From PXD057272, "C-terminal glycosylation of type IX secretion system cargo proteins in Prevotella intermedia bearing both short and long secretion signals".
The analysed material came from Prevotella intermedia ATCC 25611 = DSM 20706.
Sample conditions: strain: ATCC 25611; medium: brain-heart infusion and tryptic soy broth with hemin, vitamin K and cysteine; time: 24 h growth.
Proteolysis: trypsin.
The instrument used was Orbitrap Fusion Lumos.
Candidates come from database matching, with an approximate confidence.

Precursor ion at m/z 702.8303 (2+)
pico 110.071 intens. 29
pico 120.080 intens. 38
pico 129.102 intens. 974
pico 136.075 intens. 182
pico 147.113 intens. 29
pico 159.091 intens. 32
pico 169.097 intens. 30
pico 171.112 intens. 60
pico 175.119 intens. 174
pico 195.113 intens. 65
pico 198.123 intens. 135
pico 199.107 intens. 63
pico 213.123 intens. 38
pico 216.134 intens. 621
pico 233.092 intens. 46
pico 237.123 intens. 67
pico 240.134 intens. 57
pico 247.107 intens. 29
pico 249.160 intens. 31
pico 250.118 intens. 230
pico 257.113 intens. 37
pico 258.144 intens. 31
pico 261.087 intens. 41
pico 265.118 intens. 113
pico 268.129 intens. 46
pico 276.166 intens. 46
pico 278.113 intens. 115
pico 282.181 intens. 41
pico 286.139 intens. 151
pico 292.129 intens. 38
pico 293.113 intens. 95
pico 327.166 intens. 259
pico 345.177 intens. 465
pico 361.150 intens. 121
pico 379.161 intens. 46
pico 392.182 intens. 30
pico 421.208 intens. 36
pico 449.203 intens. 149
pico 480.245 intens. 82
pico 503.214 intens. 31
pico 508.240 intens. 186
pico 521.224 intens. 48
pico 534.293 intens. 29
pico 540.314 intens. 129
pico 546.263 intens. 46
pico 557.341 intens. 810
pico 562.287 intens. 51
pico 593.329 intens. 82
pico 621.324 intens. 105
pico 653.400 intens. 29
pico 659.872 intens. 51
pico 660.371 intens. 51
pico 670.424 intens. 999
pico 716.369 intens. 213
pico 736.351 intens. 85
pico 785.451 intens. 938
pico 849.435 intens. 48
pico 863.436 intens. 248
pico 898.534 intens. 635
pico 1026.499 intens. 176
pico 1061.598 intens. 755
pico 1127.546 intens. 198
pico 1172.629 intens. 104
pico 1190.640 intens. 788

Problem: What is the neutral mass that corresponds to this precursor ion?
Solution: 1403.646 Da, calculated as (m/z − 1.00728) × 2.

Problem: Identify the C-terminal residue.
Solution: Arginine, i.e. R.

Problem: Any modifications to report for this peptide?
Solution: No reportable modification.

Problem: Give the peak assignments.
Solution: y_1 +R = 175.119, y_4 +QNE = 546.263, y_6 +GL = 716.369, y_7 +F = 863.436, y_8 +Y = 1026.499, y_9 +T = 1127.546, b_2 +NY = 278.113, b_3 +T = 379.161, b_2-NH3 = 261.087, b_3-H2O = 361.150, a_2 = 250.118, Imm-F = 120.080, Imm-Y = 136.075

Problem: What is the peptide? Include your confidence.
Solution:
1) NYTYFGLQNER (prob. 0.99)
Further peaks fit a co-eluting peptide: SKEYIDIPAITR [z=2] - b_2 = 216.134, y_2 = 276.166, b_3 = 345.177, b_4 = 508.240, y_5 = 557.341, b_5 = 621.324, y_6 = 670.424, b_6 = 736.351, y_7 = 785.451, b_7 = 849.435, y_8 = 898.534, y_9 = 1061.598, y_10 = 1190.640